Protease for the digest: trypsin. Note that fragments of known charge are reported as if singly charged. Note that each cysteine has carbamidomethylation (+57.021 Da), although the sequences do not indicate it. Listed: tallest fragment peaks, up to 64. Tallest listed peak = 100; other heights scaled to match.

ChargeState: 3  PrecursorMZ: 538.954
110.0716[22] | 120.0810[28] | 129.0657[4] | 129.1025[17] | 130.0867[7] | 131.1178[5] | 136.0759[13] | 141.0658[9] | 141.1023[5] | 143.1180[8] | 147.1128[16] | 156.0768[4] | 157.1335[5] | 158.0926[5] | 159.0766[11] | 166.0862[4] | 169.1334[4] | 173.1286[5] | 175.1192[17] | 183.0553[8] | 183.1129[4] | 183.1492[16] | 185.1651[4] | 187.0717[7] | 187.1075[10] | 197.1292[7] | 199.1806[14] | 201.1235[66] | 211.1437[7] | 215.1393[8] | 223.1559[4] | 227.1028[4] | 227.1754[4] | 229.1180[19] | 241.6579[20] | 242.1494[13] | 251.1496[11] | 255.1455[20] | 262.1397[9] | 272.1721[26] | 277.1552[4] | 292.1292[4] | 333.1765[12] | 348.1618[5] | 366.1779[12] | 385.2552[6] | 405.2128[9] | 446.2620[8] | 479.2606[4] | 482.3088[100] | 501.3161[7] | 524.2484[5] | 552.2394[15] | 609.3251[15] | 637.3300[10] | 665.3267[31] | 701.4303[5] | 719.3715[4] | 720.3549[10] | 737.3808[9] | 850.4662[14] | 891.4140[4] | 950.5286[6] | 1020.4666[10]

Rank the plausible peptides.
GEDIHLPEEIPLPR
Certainty: 99%

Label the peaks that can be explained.
y1 +R: 175.1192
y2 +P: 272.1721
y3 +L: 385.2552
y4 +P: 482.3088
y4^2: 241.6579
y8: 950.5286
b2 +GE: 187.0717
b5 +DIH: 552.2394
b6 +L: 665.3267
b8 +PE: 891.4140
b9 +E: 1020.4666
y1-NH3: 158.0926
y2-NH3: 255.1455
a2: 159.0766
a5: 524.2484
a6: 637.3300
int(DIH): 366.1779
int(DIHL): 479.2606
immonium H: 110.0716

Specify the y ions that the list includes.
y1, y2, y3, y4 and y8.

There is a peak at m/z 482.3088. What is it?
The annotation at m/z 482.3088 is y4, which stands for the last 4 residues (PLPR), charge 1+.

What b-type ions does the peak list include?
b2, b5, b6, b8 and b9.

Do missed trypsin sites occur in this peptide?
Missed sites: 0.